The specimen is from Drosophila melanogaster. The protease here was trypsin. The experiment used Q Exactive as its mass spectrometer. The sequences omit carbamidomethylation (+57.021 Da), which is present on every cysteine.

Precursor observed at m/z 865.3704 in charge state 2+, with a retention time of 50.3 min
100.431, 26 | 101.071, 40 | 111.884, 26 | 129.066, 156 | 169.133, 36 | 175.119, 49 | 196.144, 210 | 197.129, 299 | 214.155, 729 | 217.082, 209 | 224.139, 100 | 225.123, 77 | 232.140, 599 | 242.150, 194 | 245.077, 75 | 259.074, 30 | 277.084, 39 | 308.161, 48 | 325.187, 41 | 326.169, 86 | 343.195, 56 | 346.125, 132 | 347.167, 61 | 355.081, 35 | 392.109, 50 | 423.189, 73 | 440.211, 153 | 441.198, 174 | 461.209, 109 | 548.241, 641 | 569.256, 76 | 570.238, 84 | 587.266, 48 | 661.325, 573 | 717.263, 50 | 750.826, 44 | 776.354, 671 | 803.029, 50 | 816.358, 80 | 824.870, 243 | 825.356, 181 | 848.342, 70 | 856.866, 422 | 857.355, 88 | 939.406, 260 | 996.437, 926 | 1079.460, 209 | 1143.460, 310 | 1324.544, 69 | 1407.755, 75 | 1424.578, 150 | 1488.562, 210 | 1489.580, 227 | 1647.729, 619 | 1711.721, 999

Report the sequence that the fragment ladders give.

The 2+ precursor at m/z 865.3704 corresponds to a neutral mass of 1728.726 Da.

Start at 19.018 (water plus a proton) and follow the y series from the C-terminus:
y1 175.119: +156.101 = R
y2 232.140: +57.021 = G
y3 347.167: +115.027 = D
y4 461.209: +114.042 = N
y5 548.241: +87.032 = S
y6 661.325: +113.084 = L/I
y7 776.354: +115.029 = D
y8 939.406: +163.052 = Y
y9 996.437: +57.031 = G
y10 1143.460: +147.023 = M(+15.99)
Taking the last y ion from MH+ leaves 586.27 = a stretch that the mass alone does not identify

b-ion ladder, read starting at the N-terminus, from a single proton (1.007):
b2 242.150: +241.143 = tentatively L/I + Q, order unknown
b3 343.195: +101.045 = T
b5 587.266: +244.071 = tentatively D + E, or M(+15.99) + P, order unknown

From these steps alone: [241.143]T[244.071]M[Oxidation]GYDLSNDGR. Mass does not tell L from I, so L stands for either.

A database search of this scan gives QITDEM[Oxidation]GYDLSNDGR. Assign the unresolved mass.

241.143: QI, 241.143 by calculation
244.071: DE, 244.070 by calculation
Calculated mass 1728.726 Da; observed 1728.726 Da.

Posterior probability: 0.99
Annotated peaks: y9+ (996.44) | a2+ (214.16) | y7+ (776.35) | y5+ (548.24) | y2+ (232.14) | y6+ (661.33) | parent-NH3++ (856.87) | y10+ (1143.46) | y8+ (939.41) | int. TD (217.08) | b2+ (242.15) | b4-NH3+ (441.20) | b4-H2O+ (440.21) | int. TDE (346.13) | y4+ (461.21) | b2-H2O+ (224.14) | b3-NH3+ (326.17) | b5-NH3+ (570.24) | b2-NH3+ (225.12) | b5-H2O+ (569.26) | int. DE (245.08) | y3+ (347.17) | b3+ (343.20) | int. DEM[Oxidation] (392.11) | y1+ (175.12) | b5+ (587.27) | b3-H2O+ (325.19) | a1+ (101.07) | int. EM[Oxidation] (277.08) | int. EM[Oxidation]-H2O (259.07)